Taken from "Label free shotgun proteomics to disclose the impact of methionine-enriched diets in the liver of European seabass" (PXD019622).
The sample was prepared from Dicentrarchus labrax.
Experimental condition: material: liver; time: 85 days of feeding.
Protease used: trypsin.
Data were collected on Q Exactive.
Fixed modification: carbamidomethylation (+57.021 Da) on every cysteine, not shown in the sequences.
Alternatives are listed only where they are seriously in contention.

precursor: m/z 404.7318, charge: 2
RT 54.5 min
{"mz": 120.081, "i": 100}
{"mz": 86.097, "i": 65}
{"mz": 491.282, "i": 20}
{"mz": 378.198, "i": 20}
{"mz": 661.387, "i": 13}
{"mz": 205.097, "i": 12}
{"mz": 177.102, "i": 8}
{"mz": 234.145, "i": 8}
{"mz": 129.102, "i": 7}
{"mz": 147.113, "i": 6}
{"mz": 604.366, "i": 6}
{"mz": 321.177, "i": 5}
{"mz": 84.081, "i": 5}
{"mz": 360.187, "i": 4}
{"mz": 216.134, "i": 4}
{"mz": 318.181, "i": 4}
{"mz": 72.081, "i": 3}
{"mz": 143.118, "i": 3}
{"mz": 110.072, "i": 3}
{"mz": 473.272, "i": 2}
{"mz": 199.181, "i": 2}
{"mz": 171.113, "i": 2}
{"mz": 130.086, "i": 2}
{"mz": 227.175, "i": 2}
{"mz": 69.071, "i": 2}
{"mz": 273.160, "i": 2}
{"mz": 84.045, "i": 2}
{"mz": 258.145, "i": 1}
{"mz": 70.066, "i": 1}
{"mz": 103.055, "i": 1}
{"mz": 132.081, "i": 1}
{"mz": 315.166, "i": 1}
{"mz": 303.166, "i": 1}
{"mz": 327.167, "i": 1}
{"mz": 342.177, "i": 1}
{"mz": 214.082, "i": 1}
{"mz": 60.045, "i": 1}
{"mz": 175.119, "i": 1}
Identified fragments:
147.113	y1
234.145	y2
321.177	y3
378.198	y4
491.282	y5
604.366	y6
661.387	y7
205.097	b2
318.181	b3
129.102	y1-H2O
130.086	y1-NH3
216.134	y2-H2O
303.166	y3-H2O
360.187	y4-H2O
473.272	y5-H2O
177.102	a2
143.118	internal GI-CO
171.113	internal GI
199.181	internal IL-CO
227.175	internal IL
258.145	internal LGS
60.045	S immonium
84.081	K-NH3 immonium
86.097	L/I immonium
120.081	F immonium
Likeliest peptide: FGILGSSK
ID confidence: firm, 99%
Other contenders: none found
Mods: none
Chemical formula: C37H61N9O11
Precursor error: -0.0 ppm
Cleavages seen: 7 of 7
Source protein: Phospholipid/glycerol acyltransferase domain-containing protein (agpat3, A0A8P4G089)
Species: Dicentrarchus labrax
Measured neutral mass: 807.449 Da